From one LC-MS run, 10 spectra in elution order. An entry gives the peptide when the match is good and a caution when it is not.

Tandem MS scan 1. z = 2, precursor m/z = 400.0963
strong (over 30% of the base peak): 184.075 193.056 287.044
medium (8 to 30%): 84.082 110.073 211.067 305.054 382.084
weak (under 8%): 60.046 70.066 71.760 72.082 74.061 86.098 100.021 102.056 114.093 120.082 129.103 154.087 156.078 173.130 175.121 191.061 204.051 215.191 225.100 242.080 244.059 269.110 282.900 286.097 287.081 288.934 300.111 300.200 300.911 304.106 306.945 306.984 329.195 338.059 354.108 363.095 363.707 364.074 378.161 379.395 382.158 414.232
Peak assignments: none
Matches: none found
Precursor neutral mass: 798.178 Da

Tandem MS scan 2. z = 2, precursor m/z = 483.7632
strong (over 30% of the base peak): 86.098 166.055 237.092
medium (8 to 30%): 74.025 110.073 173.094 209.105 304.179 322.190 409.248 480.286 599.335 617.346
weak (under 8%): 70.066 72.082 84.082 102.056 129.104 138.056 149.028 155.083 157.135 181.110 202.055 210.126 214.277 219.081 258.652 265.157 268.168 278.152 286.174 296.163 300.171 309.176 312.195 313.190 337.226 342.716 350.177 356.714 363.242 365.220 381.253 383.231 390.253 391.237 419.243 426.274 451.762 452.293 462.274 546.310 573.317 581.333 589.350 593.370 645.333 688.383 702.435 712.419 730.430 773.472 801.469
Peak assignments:
166.055: y1
237.092: y2
350.177: y3
645.333: y6
209.105: b2
322.190: b3
419.243: b4
210.126: b4^2
258.652: b5^2
617.346: b6
309.176: b6^2
730.430: b7
801.469: b8
102.056: y1-CH4SO
173.094: y2-CH4SO
219.081: y2-H2O
286.174: y3-CH4SO
581.333: y6-CH4SO
304.179: b3-H2O
599.335: b6-H2O
300.171: b6-H2O^2
712.419: b7-H2O
356.714: b7-H2O^2
181.110: a2
589.350: a6
702.435: a7
773.472: a8
451.762: parent-CH4SO^2
278.152: int. PPT-H2O
296.163: int. PPT
312.195: int. PTL
383.231: int. PTLA
409.248: int. IPPT
480.286: int. PPTLA
70.066: imm P
86.098: imm L/I
110.073: imm H
Matches:
  HAIPPTLAM(+15.99): 0.98
Molecular formula: C43H71N11O12S
From protein: CCR4-NOT transcription complex subunit 1 (CNOT1, A5YKK6)
Species: Homo sapiens
Precursor neutral mass: 965.512 Da

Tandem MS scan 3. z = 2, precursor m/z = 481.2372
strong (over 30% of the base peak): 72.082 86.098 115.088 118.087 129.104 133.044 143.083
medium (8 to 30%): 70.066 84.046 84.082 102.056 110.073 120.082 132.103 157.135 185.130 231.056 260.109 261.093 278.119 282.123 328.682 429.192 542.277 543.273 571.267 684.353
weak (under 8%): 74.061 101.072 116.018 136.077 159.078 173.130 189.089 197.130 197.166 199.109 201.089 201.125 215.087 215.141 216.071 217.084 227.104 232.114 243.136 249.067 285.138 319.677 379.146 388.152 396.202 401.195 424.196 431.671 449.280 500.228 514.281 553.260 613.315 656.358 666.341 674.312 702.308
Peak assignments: none
Matches: no peptide assigned
Precursor neutral mass: 960.460 Da

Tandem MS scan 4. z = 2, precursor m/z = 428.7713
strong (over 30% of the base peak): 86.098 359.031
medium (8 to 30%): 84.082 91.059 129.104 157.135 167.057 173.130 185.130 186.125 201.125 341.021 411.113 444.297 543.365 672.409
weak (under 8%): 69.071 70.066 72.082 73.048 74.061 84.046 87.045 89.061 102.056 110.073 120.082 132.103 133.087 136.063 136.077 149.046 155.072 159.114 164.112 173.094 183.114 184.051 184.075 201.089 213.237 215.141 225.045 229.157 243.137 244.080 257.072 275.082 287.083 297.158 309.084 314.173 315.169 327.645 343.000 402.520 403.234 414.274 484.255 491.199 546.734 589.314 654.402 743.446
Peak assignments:
132.103: y1
444.297: y4
543.365: y5
672.409: y6
743.446: y7
185.130: b2
314.173: b3
654.402: y6-H2O
157.135: a2
72.082: imm V
84.046: imm E-H2O
86.098: imm L/I
102.056: imm E
Matches:
  LAEVGRVL: 0.95
Molecular formula: C38H69N11O11
From protein: eEF1A lysine and N-terminal methyltransferase (METTL13, Q8N6R0)
Species: Homo sapiens
Precursor neutral mass: 855.528 Da

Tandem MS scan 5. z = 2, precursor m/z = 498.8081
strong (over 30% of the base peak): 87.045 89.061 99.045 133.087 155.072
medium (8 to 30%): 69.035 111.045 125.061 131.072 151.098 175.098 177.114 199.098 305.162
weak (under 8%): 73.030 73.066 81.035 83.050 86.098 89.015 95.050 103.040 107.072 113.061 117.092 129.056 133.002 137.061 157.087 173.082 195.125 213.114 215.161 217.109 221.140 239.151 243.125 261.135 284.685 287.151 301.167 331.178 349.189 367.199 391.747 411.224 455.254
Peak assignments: none
Matches: unidentified
Precursor neutral mass: 995.602 Da

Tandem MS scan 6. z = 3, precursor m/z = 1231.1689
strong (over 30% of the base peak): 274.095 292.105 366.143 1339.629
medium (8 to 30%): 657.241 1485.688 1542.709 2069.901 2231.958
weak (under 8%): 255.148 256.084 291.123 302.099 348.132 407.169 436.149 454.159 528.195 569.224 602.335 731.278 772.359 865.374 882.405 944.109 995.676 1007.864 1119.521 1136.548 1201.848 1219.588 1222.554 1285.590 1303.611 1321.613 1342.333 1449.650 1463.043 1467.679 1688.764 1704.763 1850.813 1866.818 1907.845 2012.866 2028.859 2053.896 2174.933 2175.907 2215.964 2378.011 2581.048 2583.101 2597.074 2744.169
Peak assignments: none
Matches: unknown
Precursor neutral mass: 3690.485 Da

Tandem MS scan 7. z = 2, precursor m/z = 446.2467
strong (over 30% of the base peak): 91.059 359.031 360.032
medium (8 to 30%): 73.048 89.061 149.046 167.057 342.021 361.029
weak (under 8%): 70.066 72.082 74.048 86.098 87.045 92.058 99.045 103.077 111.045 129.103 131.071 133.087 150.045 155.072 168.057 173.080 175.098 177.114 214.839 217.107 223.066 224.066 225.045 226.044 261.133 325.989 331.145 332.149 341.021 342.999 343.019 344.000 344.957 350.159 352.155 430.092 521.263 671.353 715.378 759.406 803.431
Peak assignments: none
Matches: unidentified
Precursor neutral mass: 890.479 Da

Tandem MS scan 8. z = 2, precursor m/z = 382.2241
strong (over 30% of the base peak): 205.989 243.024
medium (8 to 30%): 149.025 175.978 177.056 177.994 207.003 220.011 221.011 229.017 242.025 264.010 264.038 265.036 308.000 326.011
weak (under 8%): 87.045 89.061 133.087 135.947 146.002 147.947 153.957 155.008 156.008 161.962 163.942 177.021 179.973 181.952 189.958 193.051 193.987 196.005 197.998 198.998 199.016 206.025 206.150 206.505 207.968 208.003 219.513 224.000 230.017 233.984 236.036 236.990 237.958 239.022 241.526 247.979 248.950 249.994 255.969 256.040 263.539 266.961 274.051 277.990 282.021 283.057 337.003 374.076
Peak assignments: none
Matches: not identified
Precursor neutral mass: 762.434 Da

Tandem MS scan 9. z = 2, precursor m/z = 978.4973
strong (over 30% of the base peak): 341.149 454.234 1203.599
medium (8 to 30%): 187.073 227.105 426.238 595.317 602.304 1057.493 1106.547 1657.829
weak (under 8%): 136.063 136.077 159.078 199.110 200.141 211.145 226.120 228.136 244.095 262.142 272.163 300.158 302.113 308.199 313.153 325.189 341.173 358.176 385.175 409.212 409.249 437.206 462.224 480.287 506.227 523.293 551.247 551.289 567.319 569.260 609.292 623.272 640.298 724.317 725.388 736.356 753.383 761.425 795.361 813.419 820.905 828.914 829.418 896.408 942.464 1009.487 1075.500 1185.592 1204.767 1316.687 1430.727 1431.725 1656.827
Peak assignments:
262.142: y2
462.224: y4
609.292: y5
724.317: y6
795.361: y7
896.408: y8
1009.487: y9
1106.547: y10
1203.599: y11
602.304: y11^2
1316.687: y12
1430.727: y13
1656.827: y15
828.914: y15^2
187.073: b2
300.158: b3
640.298: b6
753.383: b7
1185.592: y11-H2O
623.272: b6-NH3
736.356: b7-NH3
159.078: a2
272.163: a3
725.388: a7
199.110: int. PE-CO
200.141: int. NL-CO
211.145: int. IP
227.105: int. PE
228.136: int. NL
244.095: int. EN
308.199: int. LPP
325.189: int. NLP
341.149: int. PEN
409.249: int. PPLT
454.234: int. IPEN
480.287: int. PPLTA
551.289: int. PENLP
595.317: int. PPLTAD
829.418: y15^2 M+1
1431.725: y13 M+1
1657.829: y15 M+1
Matches:
  DAIPENLPPLTADFAEDK: 0.99
Molecular formula: C87H134N20O31
From protein: Albumin (ALB, P02769)
Species: Bos taurus
Precursor neutral mass: 1954.980 Da

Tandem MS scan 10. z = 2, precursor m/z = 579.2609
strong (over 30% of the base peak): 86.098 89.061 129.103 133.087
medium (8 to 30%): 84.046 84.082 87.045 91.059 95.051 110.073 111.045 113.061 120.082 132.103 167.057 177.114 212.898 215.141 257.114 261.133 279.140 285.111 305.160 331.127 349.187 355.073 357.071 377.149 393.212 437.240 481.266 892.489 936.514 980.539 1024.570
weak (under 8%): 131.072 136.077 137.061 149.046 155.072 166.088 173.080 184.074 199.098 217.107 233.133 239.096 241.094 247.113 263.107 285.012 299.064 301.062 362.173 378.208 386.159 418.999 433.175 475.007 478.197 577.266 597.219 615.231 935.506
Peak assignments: none
Matches: no confident match
Precursor neutral mass: 1156.507 Da

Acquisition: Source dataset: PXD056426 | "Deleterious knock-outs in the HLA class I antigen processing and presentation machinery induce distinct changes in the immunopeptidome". The sample was obtained from Homo sapiens. Recorded for this sample: strain: HAP1; material: cultured cells; extract: HLA class I immunopeptides (W6/32 immunoprecipitation). Undigested sample; no protease applied. Acquisition: HCD on Q Exactive HF.